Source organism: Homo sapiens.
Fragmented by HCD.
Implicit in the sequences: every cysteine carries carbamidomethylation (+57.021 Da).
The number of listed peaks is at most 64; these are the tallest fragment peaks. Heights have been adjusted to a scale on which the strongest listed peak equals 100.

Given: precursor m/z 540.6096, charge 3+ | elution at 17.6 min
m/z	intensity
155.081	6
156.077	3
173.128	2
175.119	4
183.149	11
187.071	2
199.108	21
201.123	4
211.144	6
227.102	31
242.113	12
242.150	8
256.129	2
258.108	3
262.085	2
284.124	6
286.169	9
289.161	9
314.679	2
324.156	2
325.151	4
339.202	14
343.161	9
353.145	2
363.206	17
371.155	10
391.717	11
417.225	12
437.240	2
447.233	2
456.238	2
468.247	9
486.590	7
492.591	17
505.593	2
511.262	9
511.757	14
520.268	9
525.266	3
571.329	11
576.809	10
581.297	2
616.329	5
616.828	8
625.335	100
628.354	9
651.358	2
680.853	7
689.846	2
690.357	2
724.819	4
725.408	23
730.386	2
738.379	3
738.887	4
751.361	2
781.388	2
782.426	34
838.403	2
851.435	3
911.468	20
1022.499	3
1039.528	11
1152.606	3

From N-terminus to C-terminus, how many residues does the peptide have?
Its length is 17 residues.

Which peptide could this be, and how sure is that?
SGPEPLQEGPGPKGGRG (0.99)

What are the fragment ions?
{"internal GP": 155.081, "internal PL-28": 183.149, "internal EG": 187.071, "internal PE-28": 199.108, "internal PL": 211.144, "internal PE": 227.102, "b(3)": 242.113, "internal LQ": 242.150, "internal QE": 258.108, "internal GPE": 284.124, "y(6)^2": 286.169, "y(3)": 289.161, "y(7)^2": 314.679, "internal PEP": 324.156, "internal PLQ": 339.202, "a(4)": 343.161, "b(4)-18": 353.145, "y(8)^2": 363.206, "b(4)": 371.155, "y(9)^2": 391.717, "internal PEPL": 437.240, "y(10)-18^2": 447.233, "y(10)^2": 456.238, "internal EPLQ": 468.247, "y(15)^3": 492.591, "y(11)-18^2": 511.262, "y(11)-17^2": 511.757, "y(11)^2": 520.268, "internal PLQEG": 525.266, "y(6)": 571.329, "y(12)^2": 576.809, "b(6)": 581.297, "y(13)-18^2": 616.329, "y(13)-17^2": 616.828, "y(13)^2": 625.335, "y(7)": 628.354, "y(14)-18^2": 680.853, "y(8)": 725.408, "y(15)^2": 738.379, "y(15)^2+i": 738.887, "y(9)": 782.426, "y(10)": 911.468, "y(11)-17": 1022.499, "y(11)": 1039.528, "y(12)": 1152.606}